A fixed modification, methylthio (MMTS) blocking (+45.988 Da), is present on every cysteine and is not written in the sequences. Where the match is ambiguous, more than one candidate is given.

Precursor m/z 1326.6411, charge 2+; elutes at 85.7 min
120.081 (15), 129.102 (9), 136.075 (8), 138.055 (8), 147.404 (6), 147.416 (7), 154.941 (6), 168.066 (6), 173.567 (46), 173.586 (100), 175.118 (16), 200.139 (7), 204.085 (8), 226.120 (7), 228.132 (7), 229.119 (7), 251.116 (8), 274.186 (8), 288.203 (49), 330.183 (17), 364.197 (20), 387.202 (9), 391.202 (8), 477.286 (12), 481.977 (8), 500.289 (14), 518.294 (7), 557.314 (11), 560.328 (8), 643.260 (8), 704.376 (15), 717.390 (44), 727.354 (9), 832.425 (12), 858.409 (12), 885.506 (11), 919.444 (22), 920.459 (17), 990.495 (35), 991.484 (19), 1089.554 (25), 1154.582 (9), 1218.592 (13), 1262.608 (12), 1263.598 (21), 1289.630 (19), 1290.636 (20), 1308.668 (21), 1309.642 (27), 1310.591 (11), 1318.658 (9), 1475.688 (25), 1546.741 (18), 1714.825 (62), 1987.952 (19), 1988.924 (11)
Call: FSLFGLGSEPAAGEAEVASDGGTVDLR (secure, 99%)
Calculated mass: 2651.2715 Da
Precursor error: -1.4 ppm
Share of listed intensity explained: 47%
Cleavages seen: 13 of 26
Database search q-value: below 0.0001
From protein: Golgi-resident adenosine 3',5'-bisphosphate 3'-phosphatase (Bpnt2, Q80V26)
Protein positions: 36-62
Taxon: Mus musculus
Precursor neutral mass: 2651.268 Da
Residues the ladder does not order: F1-L6, G7-E9, P10-A11, G13-E14, G21-D25
Explained peaks: 175.118 = y1 | 288.203 = y2 | 717.390 = y7 | 832.425 = y8 | 919.444 = y9 | 990.495 = y10 | 1089.554 = y11 | 1218.592 = y12 | 1289.630 = y13 | 1475.688 = y15 | 1546.741 = y16 | 1714.825 = y18 | 1987.952 = y21 | 330.183 = b3-H2O | 704.376 = b7-H2O | 920.459 = b9-H2O | 228.132 = internal-GLG | 229.119 = internal-EV | 120.081 = immonium F | 1290.636 = y13 iso1

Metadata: Sample species: Mus musculus. Digest: trypsin. Run on Orbitrap Fusion ETD, fragmented with HCD.